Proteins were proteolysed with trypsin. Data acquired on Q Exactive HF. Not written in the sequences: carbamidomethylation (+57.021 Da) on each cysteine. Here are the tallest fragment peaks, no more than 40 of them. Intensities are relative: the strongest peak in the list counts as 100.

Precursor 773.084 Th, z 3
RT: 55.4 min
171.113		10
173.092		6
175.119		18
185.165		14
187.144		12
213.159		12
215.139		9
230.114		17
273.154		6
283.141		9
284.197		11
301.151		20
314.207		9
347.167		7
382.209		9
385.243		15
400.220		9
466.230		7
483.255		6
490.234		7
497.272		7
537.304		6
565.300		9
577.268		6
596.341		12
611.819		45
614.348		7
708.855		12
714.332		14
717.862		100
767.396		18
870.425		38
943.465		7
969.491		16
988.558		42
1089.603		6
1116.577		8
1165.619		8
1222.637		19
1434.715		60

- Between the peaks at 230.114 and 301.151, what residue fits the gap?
  The gap is 71.037, which matches alanine (A), residue mass 71.037.

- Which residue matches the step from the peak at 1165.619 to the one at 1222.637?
  Peak-to-peak difference 57.018; matches glycine (G), residue mass 57.021.

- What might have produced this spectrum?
  * TAGAVTLVAVPDGPVVGVHMVGDR, 99%

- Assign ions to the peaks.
  171.113: int(AV); 173.092: b2; 175.119: y1; 185.165: int(LV-CO); 187.144: int(TL-CO); 213.159: int(LV); 215.139: int(TL); 230.114: b3; 273.154: a4; 283.141: b4-H2O; 284.197: int(LVA); 301.151: b4; 314.207: int(VTL); 347.167: y3; 382.209: b5-H2O; 385.243: int(AVTL); 400.220: b5; 466.230: int(PDGPV); 483.255: b6-H2O; 565.300: int(PDGPVV); 596.341: b7-H2O; 611.819: y12++; 614.348: b7; 708.855: y14-H2O++; 714.332: y6; 717.862: y14++; 767.396: y15++; 870.425: y8; 969.491: y9; 1165.619: y11; 1222.637: y12; 1434.715: y14

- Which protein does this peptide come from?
  Dihydrolipoyl dehydrogenase (lpdA, Q0RFF4), residues 386 to 409.

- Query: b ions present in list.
  b2, b3, b4, b5 and b7.

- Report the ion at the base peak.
  m/z 717.862 is due to y14++, that is, the last 14 residues (PDGPVVGVHMVGDR), charge 2+.